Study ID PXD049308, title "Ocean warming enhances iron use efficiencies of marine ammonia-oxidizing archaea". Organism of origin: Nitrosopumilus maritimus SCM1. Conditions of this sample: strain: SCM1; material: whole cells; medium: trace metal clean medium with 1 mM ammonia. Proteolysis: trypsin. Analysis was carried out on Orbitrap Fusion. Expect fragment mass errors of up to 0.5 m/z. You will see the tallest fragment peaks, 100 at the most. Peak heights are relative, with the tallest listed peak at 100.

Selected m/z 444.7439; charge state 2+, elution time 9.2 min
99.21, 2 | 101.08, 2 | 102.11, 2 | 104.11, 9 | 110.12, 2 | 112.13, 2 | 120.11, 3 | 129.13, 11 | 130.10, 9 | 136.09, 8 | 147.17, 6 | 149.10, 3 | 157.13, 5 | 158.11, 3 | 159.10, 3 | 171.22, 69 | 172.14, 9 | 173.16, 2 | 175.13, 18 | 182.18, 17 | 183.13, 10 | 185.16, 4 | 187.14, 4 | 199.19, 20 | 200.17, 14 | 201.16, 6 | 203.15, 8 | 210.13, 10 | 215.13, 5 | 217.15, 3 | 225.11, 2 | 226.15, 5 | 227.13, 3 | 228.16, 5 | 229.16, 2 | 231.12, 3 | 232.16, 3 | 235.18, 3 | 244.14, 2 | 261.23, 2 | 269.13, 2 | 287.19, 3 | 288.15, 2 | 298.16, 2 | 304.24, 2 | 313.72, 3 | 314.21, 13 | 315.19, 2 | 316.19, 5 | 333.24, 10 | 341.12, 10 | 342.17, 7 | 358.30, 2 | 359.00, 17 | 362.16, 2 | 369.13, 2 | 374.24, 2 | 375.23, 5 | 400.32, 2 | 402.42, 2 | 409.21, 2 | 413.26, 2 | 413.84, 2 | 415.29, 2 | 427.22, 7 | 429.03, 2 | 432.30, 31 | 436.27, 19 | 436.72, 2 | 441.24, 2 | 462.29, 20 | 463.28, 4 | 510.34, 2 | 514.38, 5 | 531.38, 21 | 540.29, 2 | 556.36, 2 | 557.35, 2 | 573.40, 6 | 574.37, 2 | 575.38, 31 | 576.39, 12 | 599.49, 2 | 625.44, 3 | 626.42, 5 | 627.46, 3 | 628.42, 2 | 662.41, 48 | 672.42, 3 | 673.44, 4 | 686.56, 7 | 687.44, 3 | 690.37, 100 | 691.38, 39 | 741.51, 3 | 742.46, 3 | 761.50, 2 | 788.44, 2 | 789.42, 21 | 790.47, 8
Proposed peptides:
  VVDLSAER: high
Calculated mass: 887.4712 Da
From protein: Heat shock protein HSP20 (Nmar_0010, A9A501)
Location: 108-115
Taxon: Nitrosopumilus maritimus
Precursor neutral mass: 887.473 Da
Order taken from the database: none
Ions assigned:
157.13	y1-H2O
171.22	a2
175.13	y1
182.18	b2-NH3
199.19	b2
287.19	y2-NH3
304.24	y2
314.21	b3
375.23	y3
427.22	b4
462.29	y4
463.28	y4 isotope
514.38	b5
575.38	y5
576.39	y5 isotope
672.42	y6-H2O
690.37	y6
691.38	y6 isotope
789.42	y7
790.47	y7 isotope